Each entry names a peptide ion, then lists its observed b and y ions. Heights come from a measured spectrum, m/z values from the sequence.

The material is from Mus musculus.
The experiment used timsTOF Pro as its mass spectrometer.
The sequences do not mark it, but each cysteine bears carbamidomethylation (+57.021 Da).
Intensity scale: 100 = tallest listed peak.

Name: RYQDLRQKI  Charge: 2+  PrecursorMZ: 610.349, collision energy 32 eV
    320.172: 11 [b2]
    448.230: 8 [b3]
    544.357: 17 [y4]
    563.257: 100 [b4]
    657.441: 83 [y5]
    676.341: 14 [b5]
    772.468: 11 [y6]
    832.442: 17 [b6]
    900.526: 5 [y7]
    960.501: 3 [b7]
    1063.589: 16 [y8]

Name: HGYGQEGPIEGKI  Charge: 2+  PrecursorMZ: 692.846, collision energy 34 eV
    317.218: 73 [y3]
    415.172: 14 [b4]
    446.261: 60 [y4]
    543.231: 68 [b5]
    559.345: 62 [y5]
    656.398: 49 [y6]
    672.274: 41 [b6]
    713.419: 57 [y7]
    729.295: 56 [b7]
    826.348: 51 [b8]
    842.462: 51 [y8]
    939.432: 95 [b9]
    1027.542: 100 [y10]
    1068.474: 83 [b10]

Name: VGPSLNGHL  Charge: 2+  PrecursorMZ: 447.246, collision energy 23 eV
    326.182: 39 [y3]
    440.225: 55 [y4]
    454.266: 39 [b5]
    553.309: 31 [y5]
    640.341: 76 [y6]
    737.394: 100 [y7]
    762.389: 5 [b8]
    794.416: 56 [y8]

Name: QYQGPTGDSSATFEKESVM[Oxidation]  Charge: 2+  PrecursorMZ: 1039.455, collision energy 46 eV
    420.188: 72 [b3]
    609.291: 100 [y5]
    732.331: 61 [b7]
    738.334: 53 [y6]
    885.402: 20 [y7]
    934.390: 57 [b9]
    986.450: 45 [y8]
    1021.422: 52 [b10]

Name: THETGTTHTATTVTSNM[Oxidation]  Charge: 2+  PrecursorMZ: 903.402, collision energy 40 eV
    367.128: 81 [y3]
    368.156: 100 [b3]
    468.176: 47 [y4]
    469.204: 57 [b4]
    668.292: 53 [y6]
    728.321: 36 [b7]
    769.340: 18 [y7]
    840.377: 51 [y8]
    865.380: 19 [b8]
    966.428: 40 [b9]
    1037.465: 46 [b10]
    1078.483: 74 [y10]

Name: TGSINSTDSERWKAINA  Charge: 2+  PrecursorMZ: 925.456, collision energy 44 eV
    359.193: 100 [b4]
    388.219: 68 [y4]
    473.235: 73 [b5]
    516.314: 92 [y5]
    560.267: 39 [b6]
    702.393: 65 [y6]
    776.342: 78 [b8]
    858.494: 97 [y7]
    1074.569: 55 [y9]